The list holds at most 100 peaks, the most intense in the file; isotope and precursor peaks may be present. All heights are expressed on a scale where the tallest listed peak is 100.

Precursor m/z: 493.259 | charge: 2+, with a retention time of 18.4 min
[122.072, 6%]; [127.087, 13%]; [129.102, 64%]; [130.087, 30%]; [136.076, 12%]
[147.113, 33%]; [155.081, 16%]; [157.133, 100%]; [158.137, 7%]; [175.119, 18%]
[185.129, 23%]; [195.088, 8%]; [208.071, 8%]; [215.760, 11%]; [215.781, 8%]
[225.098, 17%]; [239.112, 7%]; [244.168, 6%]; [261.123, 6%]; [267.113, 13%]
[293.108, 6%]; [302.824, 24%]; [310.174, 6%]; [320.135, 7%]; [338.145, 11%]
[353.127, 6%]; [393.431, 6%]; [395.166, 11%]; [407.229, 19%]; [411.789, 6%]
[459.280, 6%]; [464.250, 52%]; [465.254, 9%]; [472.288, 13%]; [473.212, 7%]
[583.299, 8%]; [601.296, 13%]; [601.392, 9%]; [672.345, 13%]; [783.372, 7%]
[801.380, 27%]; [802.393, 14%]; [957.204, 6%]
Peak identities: y1 +K at 147.113, y2 +Y at 310.174, y3 +P at 407.229, y4 +G at 464.250, y6 +AH at 672.345, y7 +E at 801.380, b2 +AI at 185.129, y1-H2O at 129.102, y1-NH3 at 130.087, y7-H2O at 783.372, a2 at 157.133, GP-CO internal at 127.087, GP internal at 155.081, HG internal at 195.088, PY internal at 261.123, EAH-H2O internal at 320.135, EAH internal at 338.145, EAHG internal at 395.166, immonium Y at 136.076, a2 13C at 158.137, y4 13C at 465.254
Best candidate: AIEAHGPYK 0.99
Mods: none
Molecular formula: C45H68N12O13
Calculated monoisotopic mass: 984.5029 Da
Explained intensity: 69%
Bond coverage: 6 of 8
From protein: Pyrimidine/purine nucleotide 5'-monophosphate nucleosidase (PMI2297, B4F2E5)
Species: Proteus mirabilis
Precursor neutral mass: 984.503 Da

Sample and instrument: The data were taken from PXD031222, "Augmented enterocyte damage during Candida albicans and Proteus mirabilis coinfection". Species listed for the study: Candida albicans and Proteus mirabilis HI4320. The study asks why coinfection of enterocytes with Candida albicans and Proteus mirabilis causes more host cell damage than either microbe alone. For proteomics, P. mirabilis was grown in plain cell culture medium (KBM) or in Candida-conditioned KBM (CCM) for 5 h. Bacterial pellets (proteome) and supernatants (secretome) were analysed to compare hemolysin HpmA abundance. Recorded for this sample: strain: HI4320; medium: KBM cell culture medium; treatment: none (unconditioned medium); time: 5 h. The protease used was trypsin. Mass spectrometer: Q Exactive HF.